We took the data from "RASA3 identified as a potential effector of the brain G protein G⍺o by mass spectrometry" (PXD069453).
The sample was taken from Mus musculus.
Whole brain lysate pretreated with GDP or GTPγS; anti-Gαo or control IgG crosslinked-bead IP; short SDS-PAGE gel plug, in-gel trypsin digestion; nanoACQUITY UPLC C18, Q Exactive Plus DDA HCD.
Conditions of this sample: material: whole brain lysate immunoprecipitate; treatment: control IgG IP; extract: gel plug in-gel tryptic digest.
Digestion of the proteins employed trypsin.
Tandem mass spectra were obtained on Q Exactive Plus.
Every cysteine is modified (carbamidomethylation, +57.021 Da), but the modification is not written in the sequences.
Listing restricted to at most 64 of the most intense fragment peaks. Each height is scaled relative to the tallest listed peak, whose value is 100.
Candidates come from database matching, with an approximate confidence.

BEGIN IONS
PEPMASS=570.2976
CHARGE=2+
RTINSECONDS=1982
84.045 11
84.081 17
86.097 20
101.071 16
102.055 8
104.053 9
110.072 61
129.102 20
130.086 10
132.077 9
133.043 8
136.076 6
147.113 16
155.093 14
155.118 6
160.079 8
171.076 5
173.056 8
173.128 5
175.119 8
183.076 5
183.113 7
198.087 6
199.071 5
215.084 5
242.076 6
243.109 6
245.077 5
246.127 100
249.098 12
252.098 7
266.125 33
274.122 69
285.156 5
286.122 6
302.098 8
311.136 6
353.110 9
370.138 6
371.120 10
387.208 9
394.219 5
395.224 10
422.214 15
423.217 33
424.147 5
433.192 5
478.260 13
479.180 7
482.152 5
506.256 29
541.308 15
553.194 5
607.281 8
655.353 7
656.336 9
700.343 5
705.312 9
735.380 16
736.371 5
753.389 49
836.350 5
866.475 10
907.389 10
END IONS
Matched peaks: y1 at 147.113, y4 at 541.308, y5 at 656.336, y6 at 753.389, y7 at 866.475, b2 at 274.122, b3 at 387.208, y1-H2O at 129.102, y1-NH3 at 130.086, y6-H2O at 735.380, a1 at 133.043, a2 at 246.127, internal-PN(+0.98)HEK at 607.281, immonium E-H2O at 84.045, immonium K-NH3 at 84.081, immonium L/I at 86.097, immonium E at 102.055, immonium H at 110.072
Call: CIIPN(+0.98)HEKK
Posterior probability: 95%
Error: +0.1 ppm; Explained intensity: 52%; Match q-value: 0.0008; Protein: Myosin-9 (Myh9, Q8VDD5); Species: Mus musculus; Measured neutral mass: 1138.581 Da; Order not fixed by the main ion series: C1-I2, H6-K8